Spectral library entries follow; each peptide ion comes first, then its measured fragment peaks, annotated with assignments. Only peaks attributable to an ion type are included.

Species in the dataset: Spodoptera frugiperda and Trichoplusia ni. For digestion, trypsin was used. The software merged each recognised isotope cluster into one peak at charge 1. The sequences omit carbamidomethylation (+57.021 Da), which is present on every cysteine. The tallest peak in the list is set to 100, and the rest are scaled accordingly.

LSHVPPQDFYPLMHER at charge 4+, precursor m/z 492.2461
136.076 100% "immonium Y"
120.081 76% "immonium F"
782.397 66% "y(6)"
175.119 24% "y(1)"
110.072 18% "immonium H"
572.261 15% "y(4)"
685.347 12% "y(5)"
441.222 12% "y(3)"
201.123 10% "b(2)"
173.128 9% "a(2)"
534.304 9% "b(5)"
437.250 8% "b(4)"
945.460 7% "y(7)"
158.092 6% "y(1)-NH3"
Confidence: 0.99

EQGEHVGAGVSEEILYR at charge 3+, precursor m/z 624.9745
909.465 100% "y(7)"
693.391 89% "y(5)"
847.368 85% "b(9)-H2O"
564.350 76% "y(4)"
451.266 75% "y(3)"
136.075 62% "immonium Y"
175.119 59% "y(1)"
338.181 53% "y(2)"
563.219 45% "b(5)-H2O"
129.102 41% "int(VG-CO)"
719.308 41% "b(7)-H2O"
822.434 41% "y(6)"
110.071 40% "immonium H"
217.081 37% "int(SE)"
129.066 34% "int(GA)"
189.087 33% "int(SE-CO)"
790.346 33% "b(8)-H2O"
662.287 32% "b(6)-H2O"
865.379 30% "b(9)"
324.129 23% "int(GEH)"
321.155 23% "y(2)-NH3"
240.097 23% "b(2)-H2O"
346.124 22% "int(SEE)"
1193.613 21% "y(11)"
946.435 17% "b(10)-H2O"
675.379 16% "y(5)-H2O"
680.295 13% "b(6)"
891.452 12% "y(7)-H2O"
581.227 11% "b(5)"
199.071 11% "int(SE-H2O)"
1065.556 11% "y(9)"
804.424 11% "y(6)-H2O"
158.092 11% "y(1)-NH3"
434.239 10% "y(3)-NH3"
241.081 10% "b(2)-NH3"
459.207 9% "int(SEEI)"
157.097 9% "int(VG)"
Confidence: 0.99